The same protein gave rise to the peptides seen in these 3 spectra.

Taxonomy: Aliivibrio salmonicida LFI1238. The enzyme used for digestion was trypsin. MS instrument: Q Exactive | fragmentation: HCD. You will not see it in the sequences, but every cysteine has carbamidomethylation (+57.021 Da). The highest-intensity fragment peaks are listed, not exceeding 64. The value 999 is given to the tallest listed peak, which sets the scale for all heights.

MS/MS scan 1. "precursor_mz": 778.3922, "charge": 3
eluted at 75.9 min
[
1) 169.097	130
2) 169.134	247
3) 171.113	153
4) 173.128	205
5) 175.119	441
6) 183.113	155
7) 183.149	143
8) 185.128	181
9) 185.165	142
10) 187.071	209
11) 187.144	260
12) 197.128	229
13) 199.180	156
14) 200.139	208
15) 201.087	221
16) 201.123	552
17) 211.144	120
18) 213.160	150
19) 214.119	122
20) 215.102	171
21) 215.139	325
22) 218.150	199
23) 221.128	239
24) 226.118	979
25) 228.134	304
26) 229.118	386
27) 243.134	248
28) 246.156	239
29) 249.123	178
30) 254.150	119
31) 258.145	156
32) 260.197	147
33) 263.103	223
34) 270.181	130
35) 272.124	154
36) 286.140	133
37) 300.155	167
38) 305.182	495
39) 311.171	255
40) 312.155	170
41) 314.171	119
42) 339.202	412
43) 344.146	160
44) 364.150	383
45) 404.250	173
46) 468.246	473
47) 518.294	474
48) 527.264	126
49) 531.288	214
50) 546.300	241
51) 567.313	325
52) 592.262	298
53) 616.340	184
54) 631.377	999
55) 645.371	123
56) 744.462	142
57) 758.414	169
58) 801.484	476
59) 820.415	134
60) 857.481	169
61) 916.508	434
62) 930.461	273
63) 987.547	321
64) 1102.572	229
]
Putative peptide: GMPQIEVTFDLDADGILNVSAK (prob. 0.99)
Peak assignments: {"218.150": "y2 +AK", "305.182": "y3 +S", "404.250": "y4 +V", "518.294": "y5 +N", "631.377": "y6 +L", "744.462": "y7 +I", "801.484": "y8 +G", "916.508": "y9 +D", "987.547": "y10 +A", "1102.572": "y11 +D", "527.264": "b5", "200.139": "y2-18", "201.123": "y2-17", "258.145": "int VSA", "286.140": "int DGI", "300.155": "int LDA", "339.202": "int PQI", "344.146": "int DLD", "364.150": "int TFD", "468.246": "int PQIE", "567.313": "int PQIEV"}

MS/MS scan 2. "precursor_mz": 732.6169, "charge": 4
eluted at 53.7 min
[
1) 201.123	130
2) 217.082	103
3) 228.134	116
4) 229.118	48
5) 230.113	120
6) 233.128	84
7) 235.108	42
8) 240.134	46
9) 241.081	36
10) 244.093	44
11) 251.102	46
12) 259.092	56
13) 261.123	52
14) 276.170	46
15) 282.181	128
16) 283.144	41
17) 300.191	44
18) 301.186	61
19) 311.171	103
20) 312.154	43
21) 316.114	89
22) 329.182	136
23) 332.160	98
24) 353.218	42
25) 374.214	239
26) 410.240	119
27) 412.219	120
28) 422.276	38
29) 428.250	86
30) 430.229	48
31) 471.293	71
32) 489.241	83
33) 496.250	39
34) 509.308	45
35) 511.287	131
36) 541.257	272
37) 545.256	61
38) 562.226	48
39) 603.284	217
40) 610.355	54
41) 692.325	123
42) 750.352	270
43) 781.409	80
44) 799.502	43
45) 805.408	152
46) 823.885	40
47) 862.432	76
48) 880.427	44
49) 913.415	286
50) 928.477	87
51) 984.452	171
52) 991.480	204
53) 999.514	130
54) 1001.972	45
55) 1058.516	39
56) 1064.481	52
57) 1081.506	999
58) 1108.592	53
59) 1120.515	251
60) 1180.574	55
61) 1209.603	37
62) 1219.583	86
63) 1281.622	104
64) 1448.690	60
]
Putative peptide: KTAEDFLGEEVTGAVVTVPAYFNDAQR (prob. 0.99)
Peak assignments: {"374.214": "y3 +AQR", "489.241": "y4 +D", "603.284": "y5 +N", "750.352": "y6 +F", "913.415": "y7 +Y", "984.452": "y8 +A", "1081.506": "y9 +P", "541.257": "y9^2+", "1180.574": "y10 +V", "1281.622": "y11 +T", "301.186": "b3 +KTA", "430.229": "b4 +E", "545.256": "b5 +D", "692.325": "b6 +F", "805.408": "b7 +L", "862.432": "b8 +G", "991.480": "b9 +E", "1120.515": "b10 +E", "1219.583": "b11 +V", "1448.690": "b14 +TGA", "1064.481": "y9-17", "412.219": "b4-18", "999.514": "b20-17^2+", "201.123": "int VT", "228.134": "int GAV", "229.118": "int EV", "230.113": "int TGA", "235.108": "int AY", "241.081": "int EE-18", "259.092": "int EE", "282.181": "int VVT-18", "300.191": "int VVT", "316.114": "int AED", "329.182": "int VTGA", "332.160": "int PAY"}

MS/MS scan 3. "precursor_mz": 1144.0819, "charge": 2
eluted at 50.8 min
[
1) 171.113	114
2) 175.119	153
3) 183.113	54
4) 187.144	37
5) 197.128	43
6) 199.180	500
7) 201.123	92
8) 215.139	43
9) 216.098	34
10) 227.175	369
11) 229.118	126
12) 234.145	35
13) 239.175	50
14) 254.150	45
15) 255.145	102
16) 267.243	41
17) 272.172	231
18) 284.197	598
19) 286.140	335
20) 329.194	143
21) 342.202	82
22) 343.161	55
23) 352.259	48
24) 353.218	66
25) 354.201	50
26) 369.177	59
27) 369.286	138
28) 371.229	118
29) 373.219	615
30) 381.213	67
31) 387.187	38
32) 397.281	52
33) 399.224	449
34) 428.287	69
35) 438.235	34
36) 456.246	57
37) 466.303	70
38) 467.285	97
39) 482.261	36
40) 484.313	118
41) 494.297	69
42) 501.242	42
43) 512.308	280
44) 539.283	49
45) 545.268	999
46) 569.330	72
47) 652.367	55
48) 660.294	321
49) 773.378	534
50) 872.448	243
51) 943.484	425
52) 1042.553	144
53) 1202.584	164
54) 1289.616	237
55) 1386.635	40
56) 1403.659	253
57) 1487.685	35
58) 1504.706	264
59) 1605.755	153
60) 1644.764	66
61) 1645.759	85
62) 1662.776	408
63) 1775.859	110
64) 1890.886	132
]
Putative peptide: IIGIDLGTTNSCVAVLDGDTPR (prob. 0.99)
Peak assignments: {"175.119": "y1 +R", "272.172": "y2 +P", "373.219": "y3 +T", "545.268": "y5 +GD", "660.294": "y6 +D", "773.378": "y7 +L", "872.448": "y8 +V", "943.484": "y9 +A", "1042.553": "y10 +V", "1202.584": "y11 +C", "1289.616": "y12 +S", "1403.659": "y13 +N", "1504.706": "y14 +T", "1605.755": "y15 +T", "1662.776": "y16 +G", "1775.859": "y17 +L", "1890.886": "y18 +D", "227.175": "b2 +II", "284.197": "b3 +G", "397.281": "b4 +I", "512.308": "b5 +D", "255.145": "y2-17", "1386.635": "y13-17", "1487.685": "y14-17", "1644.764": "y16-18", "1645.759": "y16-17", "494.297": "b5-18", "199.180": "a2", "369.286": "a4", "484.313": "a5", "171.113": "int IG", "201.123": "int ID-28", "216.098": "int TN", "229.118": "int ID", "286.140": "int GID", "342.202": "int IDL", "387.187": "int DLGT", "399.224": "int IGID"}

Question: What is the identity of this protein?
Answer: Chaperone protein DnaK (dnaK, B6EKA1).

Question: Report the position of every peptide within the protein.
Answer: IIGIDLGTTNSCVAVLDGDTPR (4-25), KTAEDFLGEEVTGAVVTVPAYFNDAQR (124-150), GMPQIEVTFDLDADGILNVSAK (467-488).

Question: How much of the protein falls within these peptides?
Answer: The coverage comes to 71 of 633 residues, or 11%.